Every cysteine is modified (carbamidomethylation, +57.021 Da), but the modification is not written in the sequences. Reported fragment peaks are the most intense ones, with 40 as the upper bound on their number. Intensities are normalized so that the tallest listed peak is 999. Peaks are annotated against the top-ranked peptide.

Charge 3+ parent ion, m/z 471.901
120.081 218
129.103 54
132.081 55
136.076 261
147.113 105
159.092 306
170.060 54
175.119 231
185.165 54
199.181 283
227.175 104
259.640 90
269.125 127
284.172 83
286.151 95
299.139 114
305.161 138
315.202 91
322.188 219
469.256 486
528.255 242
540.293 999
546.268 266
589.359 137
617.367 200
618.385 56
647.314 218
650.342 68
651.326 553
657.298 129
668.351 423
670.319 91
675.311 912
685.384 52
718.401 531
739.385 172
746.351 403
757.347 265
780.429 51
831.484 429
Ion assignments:
- 175.119: y1 +R
- 322.188: y2 +F
- 469.256: y3 +F
- 540.293: y4 +A
- 668.351: y5 +Q
- 739.385: y6 +A
- 286.151: b2 +ER
- 546.268: b4 +PY
- 675.311: b5 +E
- 746.351: b6 +A
- 305.161: y2-NH3
- 651.326: y5-NH3
- 269.125: b2-NH3
- 528.255: b4-H2O
- 657.298: b5-H2O
- 647.314: a5
- 120.081: imm. F
- 136.076: imm. Y
Proposed sequence: ERPYEAQAFFR (confidence 0.99)
Chemical formula: C65H92N18O18; Share of listed intensity explained: 65%; Bonds covered: 8 of 10; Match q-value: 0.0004; Measured neutral mass: 1412.681 Da; Termini: one end was not made by the enzyme

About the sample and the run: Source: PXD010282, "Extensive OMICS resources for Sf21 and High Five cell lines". Organisms in this study: Spodoptera frugiperda and Trichoplusia ni. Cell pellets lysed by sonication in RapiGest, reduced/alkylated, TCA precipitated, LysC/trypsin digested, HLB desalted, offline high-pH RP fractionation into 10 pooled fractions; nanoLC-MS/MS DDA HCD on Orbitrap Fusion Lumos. Sample conditions: strain: High Five; material: cells; extract: tryptic peptides, high pH reversed-phase prefractionated; method: MaxQuant Andromeda peak list, HCD FTMS. Enzymatic digestion was performed using trypsin. Fragments with a clear isotope pattern were recalculated as singly charged ions.